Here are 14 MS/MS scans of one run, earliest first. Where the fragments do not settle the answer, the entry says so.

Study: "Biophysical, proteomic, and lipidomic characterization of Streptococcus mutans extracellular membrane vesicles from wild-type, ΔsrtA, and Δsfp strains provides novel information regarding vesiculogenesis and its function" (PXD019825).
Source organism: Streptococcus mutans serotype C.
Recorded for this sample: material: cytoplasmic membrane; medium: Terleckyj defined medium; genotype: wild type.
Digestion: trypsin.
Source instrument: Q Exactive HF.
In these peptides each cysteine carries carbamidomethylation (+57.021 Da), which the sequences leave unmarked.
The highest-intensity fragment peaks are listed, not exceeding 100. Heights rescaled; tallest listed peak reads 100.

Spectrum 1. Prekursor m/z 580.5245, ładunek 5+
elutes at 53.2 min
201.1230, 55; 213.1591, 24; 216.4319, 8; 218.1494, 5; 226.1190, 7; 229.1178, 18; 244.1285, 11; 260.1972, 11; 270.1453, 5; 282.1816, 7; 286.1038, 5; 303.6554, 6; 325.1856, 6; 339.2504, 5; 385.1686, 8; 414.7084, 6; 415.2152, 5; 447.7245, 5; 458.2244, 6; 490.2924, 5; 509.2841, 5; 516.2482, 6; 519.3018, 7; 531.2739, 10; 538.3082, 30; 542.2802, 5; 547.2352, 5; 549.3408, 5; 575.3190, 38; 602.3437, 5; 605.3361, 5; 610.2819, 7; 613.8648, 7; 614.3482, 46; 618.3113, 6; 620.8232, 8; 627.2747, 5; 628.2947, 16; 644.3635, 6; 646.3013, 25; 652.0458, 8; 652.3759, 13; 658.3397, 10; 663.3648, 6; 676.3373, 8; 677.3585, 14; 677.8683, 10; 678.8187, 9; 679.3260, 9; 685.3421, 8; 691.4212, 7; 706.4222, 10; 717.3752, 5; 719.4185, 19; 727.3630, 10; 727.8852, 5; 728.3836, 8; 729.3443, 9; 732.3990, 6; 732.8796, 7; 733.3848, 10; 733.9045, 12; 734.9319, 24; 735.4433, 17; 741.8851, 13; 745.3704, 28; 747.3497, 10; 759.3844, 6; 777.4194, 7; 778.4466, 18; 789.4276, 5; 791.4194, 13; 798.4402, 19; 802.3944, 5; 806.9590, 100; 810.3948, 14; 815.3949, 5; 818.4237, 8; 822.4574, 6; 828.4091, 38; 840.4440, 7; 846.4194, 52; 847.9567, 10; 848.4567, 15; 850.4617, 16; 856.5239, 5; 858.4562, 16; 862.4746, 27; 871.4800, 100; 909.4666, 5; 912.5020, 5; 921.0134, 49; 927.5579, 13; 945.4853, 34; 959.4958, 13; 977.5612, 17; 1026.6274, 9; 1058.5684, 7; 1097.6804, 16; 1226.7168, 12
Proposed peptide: no reliable match

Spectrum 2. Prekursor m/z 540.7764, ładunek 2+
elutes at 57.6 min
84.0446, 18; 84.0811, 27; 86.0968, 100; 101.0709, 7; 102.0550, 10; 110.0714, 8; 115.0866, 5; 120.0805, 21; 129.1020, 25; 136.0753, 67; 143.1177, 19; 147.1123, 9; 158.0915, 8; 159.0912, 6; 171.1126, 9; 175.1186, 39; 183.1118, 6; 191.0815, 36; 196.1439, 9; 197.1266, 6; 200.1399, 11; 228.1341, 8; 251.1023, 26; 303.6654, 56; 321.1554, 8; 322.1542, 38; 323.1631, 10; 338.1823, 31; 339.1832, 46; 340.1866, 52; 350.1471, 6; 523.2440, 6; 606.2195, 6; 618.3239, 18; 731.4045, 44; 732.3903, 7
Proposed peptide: YWINVTER - about even, 50%
Fragment assignments: imm(E-18) = 84.0446, imm(L/I) = 86.0968, imm(E) = 102.0550, imm(Y) = 136.0753, y1-17 = 158.0915, imm(W) = 159.0912, y1 = 175.1186, int(IN-28) = 200.1399, int(IN) = 228.1341, a2 = 322.1542, b2 = 350.1471, y5 = 618.3239, y6 = 731.4045

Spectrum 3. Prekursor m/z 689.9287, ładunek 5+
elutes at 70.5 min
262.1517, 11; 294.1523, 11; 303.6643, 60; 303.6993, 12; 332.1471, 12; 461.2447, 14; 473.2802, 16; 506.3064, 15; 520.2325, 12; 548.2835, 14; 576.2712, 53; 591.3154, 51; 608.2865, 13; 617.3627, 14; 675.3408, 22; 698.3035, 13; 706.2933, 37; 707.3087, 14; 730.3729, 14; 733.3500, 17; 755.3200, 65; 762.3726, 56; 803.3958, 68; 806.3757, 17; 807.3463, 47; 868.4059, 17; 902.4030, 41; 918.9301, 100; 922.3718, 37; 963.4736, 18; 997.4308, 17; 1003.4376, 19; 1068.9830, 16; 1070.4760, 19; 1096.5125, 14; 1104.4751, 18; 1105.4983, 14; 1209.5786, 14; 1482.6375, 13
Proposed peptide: no confident match

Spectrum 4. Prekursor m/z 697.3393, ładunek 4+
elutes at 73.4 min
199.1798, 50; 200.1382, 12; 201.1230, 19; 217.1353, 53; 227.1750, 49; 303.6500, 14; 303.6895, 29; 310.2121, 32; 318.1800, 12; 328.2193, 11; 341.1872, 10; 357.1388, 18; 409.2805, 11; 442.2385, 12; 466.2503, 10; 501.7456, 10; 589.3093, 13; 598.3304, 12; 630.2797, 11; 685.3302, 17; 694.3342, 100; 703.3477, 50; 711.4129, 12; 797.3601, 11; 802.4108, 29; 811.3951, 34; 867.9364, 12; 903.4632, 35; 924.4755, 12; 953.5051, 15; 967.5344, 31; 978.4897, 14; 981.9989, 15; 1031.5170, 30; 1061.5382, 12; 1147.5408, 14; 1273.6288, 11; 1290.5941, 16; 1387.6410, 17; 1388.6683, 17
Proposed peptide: no reliable match

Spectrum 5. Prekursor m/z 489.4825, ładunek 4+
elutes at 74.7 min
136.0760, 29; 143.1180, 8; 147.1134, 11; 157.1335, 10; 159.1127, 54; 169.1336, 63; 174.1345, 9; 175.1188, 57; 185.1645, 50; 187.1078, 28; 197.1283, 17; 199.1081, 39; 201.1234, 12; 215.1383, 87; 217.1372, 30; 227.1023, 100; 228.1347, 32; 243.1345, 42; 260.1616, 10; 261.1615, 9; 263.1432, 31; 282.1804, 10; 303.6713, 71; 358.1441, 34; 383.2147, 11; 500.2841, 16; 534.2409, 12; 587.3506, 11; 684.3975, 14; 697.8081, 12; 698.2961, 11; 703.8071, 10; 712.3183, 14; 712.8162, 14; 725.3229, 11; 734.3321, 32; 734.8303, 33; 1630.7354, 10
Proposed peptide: unknown

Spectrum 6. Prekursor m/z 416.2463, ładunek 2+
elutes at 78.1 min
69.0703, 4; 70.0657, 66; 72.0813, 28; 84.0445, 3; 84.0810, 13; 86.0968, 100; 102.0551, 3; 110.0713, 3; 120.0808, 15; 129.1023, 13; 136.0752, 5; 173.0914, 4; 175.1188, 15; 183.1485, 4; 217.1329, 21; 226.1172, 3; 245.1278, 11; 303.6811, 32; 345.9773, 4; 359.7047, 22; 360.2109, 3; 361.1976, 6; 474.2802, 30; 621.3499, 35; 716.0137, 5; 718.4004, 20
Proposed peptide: unassigned

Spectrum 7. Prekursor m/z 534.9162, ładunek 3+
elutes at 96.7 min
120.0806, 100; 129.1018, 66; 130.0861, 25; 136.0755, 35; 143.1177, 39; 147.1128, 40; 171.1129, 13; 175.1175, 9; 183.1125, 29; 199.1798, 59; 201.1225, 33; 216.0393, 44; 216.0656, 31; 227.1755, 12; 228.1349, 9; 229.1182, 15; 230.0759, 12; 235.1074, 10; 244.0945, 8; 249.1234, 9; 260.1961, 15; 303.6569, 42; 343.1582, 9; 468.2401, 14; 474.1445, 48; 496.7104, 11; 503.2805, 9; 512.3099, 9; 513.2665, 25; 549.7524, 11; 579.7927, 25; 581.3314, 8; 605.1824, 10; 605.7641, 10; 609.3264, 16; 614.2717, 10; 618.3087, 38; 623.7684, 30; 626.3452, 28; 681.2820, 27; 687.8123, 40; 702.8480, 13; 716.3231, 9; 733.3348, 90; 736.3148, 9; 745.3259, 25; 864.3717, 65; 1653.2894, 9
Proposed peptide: unknown

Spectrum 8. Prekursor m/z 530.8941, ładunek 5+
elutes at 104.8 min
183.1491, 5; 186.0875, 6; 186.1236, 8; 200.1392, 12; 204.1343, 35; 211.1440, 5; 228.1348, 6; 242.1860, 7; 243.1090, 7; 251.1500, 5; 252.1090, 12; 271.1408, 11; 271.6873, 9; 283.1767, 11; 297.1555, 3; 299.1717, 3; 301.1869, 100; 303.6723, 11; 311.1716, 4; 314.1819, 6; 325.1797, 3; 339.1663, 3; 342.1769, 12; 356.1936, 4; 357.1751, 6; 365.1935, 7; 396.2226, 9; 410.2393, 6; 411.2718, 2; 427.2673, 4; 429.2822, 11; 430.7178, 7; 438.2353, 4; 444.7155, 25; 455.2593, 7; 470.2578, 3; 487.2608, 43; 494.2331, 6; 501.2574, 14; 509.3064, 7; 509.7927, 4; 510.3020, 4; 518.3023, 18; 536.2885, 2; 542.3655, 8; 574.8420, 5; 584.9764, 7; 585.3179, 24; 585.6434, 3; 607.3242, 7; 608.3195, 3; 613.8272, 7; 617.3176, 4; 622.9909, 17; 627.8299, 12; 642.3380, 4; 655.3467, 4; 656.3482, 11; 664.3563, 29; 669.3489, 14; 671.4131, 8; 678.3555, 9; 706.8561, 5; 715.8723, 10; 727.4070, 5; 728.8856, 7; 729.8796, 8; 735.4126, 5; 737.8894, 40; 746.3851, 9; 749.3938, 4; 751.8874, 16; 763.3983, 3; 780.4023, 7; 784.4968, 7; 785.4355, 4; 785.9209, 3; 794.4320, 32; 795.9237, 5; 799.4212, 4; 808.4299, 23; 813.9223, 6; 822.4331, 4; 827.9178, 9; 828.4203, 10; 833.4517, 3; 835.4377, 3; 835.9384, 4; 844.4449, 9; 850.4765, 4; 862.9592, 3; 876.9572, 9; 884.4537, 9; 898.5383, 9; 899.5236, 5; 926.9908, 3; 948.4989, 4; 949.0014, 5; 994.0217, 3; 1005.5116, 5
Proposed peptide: no peptide assigned

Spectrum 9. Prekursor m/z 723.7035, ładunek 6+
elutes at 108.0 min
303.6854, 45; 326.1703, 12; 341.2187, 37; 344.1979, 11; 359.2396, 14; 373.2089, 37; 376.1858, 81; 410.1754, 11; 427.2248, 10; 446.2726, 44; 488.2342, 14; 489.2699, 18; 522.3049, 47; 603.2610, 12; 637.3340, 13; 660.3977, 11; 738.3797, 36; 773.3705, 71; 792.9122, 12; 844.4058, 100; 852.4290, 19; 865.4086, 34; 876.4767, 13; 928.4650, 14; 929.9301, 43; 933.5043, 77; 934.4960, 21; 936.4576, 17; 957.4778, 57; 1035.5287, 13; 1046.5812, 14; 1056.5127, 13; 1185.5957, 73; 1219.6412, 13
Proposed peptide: unknown
Some peaks fit a peptide that may have been co-isolated: FLDLLAGIDDPEK [z=2] - y3 = 373.2089, b3 = 376.1858, y4 = 488.2342, b4 = 489.2699, y5 = 603.2610, y7 = 773.3705, y8 = 844.4058, y11 = 1185.5957

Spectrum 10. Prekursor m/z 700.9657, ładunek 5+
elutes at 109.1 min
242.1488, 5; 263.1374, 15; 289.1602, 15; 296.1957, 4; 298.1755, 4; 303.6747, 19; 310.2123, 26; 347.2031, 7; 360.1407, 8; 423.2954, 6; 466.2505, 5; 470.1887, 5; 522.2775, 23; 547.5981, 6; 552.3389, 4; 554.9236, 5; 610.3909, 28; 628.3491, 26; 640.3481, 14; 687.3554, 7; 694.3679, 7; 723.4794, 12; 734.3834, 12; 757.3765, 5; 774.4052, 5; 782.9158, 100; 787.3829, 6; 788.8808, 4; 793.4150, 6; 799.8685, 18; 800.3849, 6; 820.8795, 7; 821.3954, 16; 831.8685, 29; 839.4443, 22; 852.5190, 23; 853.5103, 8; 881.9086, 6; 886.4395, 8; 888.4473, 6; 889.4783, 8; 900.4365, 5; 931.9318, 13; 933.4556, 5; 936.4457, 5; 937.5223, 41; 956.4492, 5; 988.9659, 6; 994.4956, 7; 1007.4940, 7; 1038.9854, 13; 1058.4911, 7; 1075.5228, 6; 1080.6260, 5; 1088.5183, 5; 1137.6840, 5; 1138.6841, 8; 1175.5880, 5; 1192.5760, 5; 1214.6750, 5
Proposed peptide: unassigned

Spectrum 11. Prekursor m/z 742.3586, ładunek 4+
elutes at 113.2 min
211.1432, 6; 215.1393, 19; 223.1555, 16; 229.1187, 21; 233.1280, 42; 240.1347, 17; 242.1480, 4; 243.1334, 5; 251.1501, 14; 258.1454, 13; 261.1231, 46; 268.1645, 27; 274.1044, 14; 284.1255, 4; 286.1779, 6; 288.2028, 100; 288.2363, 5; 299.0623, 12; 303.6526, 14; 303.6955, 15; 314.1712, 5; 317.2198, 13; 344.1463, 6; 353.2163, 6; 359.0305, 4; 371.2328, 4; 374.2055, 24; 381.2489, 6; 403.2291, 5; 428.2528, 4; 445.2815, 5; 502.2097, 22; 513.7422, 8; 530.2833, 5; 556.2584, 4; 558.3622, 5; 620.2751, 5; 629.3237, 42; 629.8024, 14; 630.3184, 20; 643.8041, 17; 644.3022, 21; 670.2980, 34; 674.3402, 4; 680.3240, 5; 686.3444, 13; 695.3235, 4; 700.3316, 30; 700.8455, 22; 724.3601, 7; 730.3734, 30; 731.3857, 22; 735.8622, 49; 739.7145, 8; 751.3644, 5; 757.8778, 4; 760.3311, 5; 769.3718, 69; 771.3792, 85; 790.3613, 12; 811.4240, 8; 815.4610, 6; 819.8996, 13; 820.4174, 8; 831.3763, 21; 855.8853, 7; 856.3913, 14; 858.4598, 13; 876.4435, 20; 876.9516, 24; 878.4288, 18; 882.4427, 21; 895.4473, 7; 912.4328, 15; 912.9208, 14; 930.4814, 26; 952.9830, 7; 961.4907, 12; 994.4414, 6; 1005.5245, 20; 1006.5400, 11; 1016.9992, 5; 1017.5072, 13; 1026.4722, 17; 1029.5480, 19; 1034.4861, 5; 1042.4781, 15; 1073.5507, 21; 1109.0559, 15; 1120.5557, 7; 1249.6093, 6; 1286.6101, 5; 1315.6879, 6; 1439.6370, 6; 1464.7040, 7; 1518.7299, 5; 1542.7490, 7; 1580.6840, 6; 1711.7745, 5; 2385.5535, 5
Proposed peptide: not identified

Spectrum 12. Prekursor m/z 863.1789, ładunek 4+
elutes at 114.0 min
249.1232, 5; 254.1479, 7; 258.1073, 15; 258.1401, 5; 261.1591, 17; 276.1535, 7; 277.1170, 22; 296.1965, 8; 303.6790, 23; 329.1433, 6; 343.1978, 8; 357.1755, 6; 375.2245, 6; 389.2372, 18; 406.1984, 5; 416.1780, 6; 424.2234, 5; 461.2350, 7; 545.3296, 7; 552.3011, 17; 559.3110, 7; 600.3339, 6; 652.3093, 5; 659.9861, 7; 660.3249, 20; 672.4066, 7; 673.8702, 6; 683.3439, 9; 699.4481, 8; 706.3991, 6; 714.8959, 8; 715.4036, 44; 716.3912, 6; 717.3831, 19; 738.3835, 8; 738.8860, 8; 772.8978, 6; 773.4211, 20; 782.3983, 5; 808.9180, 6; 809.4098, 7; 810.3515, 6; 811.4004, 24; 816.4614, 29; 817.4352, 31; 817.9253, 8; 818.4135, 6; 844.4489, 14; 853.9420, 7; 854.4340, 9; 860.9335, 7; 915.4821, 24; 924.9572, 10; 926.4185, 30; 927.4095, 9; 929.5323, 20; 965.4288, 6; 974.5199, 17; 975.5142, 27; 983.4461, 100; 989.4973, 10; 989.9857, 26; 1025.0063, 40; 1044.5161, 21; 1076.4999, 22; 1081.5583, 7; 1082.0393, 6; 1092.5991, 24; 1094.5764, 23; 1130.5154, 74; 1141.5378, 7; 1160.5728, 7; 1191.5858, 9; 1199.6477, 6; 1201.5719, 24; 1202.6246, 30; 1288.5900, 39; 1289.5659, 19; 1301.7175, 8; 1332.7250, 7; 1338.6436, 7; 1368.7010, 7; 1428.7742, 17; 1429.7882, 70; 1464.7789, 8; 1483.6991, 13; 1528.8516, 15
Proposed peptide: no reliable match

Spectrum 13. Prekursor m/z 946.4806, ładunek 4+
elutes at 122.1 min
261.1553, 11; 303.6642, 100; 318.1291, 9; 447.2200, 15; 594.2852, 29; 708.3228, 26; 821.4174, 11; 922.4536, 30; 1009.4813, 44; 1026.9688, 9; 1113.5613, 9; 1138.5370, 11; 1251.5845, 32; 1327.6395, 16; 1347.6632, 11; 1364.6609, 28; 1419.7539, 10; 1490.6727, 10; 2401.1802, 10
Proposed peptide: no reliable match

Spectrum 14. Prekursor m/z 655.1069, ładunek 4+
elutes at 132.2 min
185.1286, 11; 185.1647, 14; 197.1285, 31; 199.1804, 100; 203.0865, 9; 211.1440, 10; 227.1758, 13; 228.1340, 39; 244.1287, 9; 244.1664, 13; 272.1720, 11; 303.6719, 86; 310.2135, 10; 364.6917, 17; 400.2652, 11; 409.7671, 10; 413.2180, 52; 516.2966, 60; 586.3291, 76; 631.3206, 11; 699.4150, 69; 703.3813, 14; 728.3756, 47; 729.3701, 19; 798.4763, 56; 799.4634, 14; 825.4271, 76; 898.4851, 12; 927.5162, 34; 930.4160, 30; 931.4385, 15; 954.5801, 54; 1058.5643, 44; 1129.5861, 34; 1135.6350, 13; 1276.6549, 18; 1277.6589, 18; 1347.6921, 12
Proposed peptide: none found